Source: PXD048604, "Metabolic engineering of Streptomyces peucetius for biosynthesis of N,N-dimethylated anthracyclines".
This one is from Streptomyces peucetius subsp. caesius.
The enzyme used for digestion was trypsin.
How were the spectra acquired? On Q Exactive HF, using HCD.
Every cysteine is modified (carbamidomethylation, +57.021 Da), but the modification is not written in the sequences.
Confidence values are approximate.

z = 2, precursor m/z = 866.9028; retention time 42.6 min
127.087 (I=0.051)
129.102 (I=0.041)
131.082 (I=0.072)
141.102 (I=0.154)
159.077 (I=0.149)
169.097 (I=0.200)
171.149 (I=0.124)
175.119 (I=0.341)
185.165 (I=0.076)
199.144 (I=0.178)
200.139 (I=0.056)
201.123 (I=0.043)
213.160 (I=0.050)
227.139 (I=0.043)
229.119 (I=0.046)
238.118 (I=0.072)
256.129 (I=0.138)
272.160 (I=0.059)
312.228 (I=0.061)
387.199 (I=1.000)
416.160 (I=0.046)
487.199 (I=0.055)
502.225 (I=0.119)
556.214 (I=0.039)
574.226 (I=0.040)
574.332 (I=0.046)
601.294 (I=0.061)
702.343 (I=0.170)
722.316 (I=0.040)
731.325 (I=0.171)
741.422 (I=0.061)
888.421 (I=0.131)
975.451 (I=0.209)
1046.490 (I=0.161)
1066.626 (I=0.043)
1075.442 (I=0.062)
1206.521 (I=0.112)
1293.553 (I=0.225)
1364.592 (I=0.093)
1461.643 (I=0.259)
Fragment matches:
- y3, 387.199
- y1, 175.119
- y13, 1461.643
- y11, 1293.553
- y8, 975.451
- internal PA, 169.097
- y13^2, 731.325
- y6, 702.343
- y9, 1046.490
- internal PA-CO, 141.102
- b2, 159.077
- internal PAS, 256.129
- y7, 888.421
- y4, 502.225
- y10, 1206.521
- y12, 1364.592
- a2, 131.082
- internal PAS-H2O, 238.118
- y5, 601.294
- b3, 272.160
- internal PASCA, 487.199
- internal PASC, 416.160
- internal TV, 201.123
- internal PASCAS, 574.226
- y13-H2O^2, 722.316
What it could be:
1) SALPASCASWTVDPDR [99%]
Modifications: only the fixed ones; Molecular formula: C73H113N21O26S; Calculated monoisotopic mass: 1731.7886 Da; Precursor error: +1.4 ppm; Matched intensity: 81%; Backbone bonds with an ion: 13 of 15; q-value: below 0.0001; Measured neutral mass: 1731.791 Da; Order not fixed by the main ion series: S1-A2, P14-D15